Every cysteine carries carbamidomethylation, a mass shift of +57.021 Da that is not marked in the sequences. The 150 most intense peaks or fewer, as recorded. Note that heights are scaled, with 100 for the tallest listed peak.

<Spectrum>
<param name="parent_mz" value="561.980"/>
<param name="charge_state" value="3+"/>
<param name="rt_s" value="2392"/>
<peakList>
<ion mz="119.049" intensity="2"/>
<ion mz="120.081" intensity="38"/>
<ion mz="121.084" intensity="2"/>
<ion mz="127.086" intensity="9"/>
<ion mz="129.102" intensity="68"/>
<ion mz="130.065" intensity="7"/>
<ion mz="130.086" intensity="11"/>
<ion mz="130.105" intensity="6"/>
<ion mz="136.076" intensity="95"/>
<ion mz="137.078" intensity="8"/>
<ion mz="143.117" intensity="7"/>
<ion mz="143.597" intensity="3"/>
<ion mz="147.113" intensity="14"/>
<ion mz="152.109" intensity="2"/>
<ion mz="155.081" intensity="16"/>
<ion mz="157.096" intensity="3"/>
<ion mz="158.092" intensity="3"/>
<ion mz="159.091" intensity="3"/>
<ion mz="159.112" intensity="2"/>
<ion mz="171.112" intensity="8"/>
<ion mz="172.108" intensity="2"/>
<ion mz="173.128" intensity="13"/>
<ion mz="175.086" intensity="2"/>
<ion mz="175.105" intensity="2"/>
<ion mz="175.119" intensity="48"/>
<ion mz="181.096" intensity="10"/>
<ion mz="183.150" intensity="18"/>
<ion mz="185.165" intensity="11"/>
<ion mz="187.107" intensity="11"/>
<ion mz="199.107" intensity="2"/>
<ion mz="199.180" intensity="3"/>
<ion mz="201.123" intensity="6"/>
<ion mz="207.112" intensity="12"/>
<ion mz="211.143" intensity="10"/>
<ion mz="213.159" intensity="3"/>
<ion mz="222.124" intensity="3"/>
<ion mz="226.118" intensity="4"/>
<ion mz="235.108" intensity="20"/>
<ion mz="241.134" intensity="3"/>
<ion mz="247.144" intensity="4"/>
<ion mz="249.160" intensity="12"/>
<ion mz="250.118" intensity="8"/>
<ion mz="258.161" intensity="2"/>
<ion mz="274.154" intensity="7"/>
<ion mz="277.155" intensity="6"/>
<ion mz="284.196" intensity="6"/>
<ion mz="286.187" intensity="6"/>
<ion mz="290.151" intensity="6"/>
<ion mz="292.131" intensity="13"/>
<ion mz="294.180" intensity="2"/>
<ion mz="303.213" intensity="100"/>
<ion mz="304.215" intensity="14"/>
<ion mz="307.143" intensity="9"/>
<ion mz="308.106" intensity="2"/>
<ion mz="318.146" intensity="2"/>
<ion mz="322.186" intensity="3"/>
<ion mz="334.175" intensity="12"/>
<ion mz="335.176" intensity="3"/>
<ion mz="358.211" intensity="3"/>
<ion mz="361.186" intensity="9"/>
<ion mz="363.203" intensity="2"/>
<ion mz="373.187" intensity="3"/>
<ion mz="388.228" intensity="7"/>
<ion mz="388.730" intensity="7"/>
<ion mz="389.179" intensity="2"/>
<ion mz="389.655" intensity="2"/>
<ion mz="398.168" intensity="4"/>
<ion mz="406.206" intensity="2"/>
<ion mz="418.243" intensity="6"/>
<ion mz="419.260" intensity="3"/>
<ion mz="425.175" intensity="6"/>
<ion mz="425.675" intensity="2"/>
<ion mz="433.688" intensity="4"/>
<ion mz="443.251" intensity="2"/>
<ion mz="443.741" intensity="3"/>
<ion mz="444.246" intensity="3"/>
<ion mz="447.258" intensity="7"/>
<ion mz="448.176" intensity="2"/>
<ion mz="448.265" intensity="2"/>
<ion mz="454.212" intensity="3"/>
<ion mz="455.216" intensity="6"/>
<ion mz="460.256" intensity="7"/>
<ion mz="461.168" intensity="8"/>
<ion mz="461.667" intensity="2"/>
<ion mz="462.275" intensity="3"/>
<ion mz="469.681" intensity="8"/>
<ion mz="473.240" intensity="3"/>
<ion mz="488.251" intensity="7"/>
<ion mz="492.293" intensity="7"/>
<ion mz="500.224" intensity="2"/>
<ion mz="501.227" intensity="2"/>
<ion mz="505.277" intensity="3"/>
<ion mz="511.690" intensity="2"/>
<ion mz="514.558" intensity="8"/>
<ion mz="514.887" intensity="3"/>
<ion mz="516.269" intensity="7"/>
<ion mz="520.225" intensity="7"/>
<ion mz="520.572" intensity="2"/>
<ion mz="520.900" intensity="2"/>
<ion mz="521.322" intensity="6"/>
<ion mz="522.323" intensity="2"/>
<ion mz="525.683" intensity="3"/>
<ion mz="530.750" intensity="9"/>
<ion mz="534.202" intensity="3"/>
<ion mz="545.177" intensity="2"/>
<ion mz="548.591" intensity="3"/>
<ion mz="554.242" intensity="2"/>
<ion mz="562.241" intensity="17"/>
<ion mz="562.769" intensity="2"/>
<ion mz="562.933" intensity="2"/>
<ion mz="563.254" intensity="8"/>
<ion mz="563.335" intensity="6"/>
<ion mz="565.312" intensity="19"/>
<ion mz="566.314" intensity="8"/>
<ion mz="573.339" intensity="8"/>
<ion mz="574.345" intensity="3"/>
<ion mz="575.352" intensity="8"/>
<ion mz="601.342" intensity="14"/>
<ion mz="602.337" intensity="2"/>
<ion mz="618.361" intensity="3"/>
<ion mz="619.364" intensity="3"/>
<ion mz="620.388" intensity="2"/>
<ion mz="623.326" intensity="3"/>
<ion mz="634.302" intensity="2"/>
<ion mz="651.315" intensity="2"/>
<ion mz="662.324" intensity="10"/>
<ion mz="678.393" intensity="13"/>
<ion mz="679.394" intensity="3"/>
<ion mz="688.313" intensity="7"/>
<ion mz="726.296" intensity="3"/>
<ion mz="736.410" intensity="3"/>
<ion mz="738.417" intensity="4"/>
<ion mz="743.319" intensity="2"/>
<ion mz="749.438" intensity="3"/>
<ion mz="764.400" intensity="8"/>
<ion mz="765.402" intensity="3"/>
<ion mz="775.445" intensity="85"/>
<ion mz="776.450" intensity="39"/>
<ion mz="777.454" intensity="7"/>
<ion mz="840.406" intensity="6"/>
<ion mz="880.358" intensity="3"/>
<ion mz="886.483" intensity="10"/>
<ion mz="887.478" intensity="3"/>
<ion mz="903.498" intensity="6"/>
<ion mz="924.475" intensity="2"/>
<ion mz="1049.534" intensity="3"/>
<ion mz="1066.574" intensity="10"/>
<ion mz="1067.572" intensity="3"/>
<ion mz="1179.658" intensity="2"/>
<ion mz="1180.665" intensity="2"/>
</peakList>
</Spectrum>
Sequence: [Carbamyl]-KYAVLYQPLFDKR, probability 0.99
PTMs: carbamylation on the N-terminus
Elemental formula: C80H122N20O20
Monoisotopic mass: 1682.9144 Da
Backbone bonds with an ion: 11 of 12
Protein match: Nucleosome assembly protein 1-like 1 (NAP1L1, P55209)
Organism: Homo sapiens
Observed mass: 1682.918 Da
Residues whose order the peaks leave open: Y2-A3
Annotated peaks: 175.12 y(1), 303.21 y(2), 152.11 y(2)(2+), 418.24 y(3), 565.31 y(4), 678.39 y(5), 775.45 y(6), 388.23 y(6)(2+), 903.50 y(7), 1066.57 y(8), 1179.66 y(9), 172.11 b(1), 406.21 b(3), 505.28 b(4), 618.36 b(5), 158.09 y(1)-NH3, 286.19 y(2)-NH3, 143.60 y(2)-NH3(2+), 274.15 y(4)-H2O(2+), 886.48 y(7)-NH3, 443.25 y(7)-H2O(2+), 443.74 y(7)-NH3(2+), 1049.53 y(8)-NH3, 318.15 b(2)-NH3, 389.18 b(3)-NH3, 488.25 b(4)-NH3, 601.34 b(5)-NH3, 764.40 b(6)-NH3, 143.12 internal AV-CO, 171.11 internal AV, 183.15 internal PL-CO, 185.17 internal VL-CO, 207.11 internal YA-CO, 211.14 internal PL, 213.16 internal VL, 226.12 internal QP, 235.11 internal YA, 249.16 internal LY-CO, 277.16 internal LY, 284.20 internal AVL, 292.13 internal YQ, 334.18 internal YAV, 358.21 internal PLF, 447.26 internal YAVL, 473.24 internal PLFD, 120.08 immonium F, 136.08 immonium Y, 121.08 immonium F M+1, 137.08 immonium Y M+1, 304.22 y(2) M+1, 335.18 internal YAV M+1, 388.73 y(6)(2+) M+1, 444.25 y(7)-NH3(2+) M+1, 448.27 internal YAVL M+1, 566.31 y(4) M+1, 619.36 b(5) M+1, 679.39 y(5) M+1, 765.40 b(6)-NH3 M+1, 776.45 y(6) M+1, 777.45 y(6) M+2, 1067.57 y(8) M+1, 1180.67 y(9) M+1

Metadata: Sample species: Homo sapiens. The sample: material: lung tissue; clinical group: lung squamous cell carcinoma tumor; method: label-free LC-MS/MS, Q Exactive, basic reversed-phase fractionation; fraction: bRPLC fraction 10. The proteins had been digested by trypsin. Fragmentation was carried out by HCD.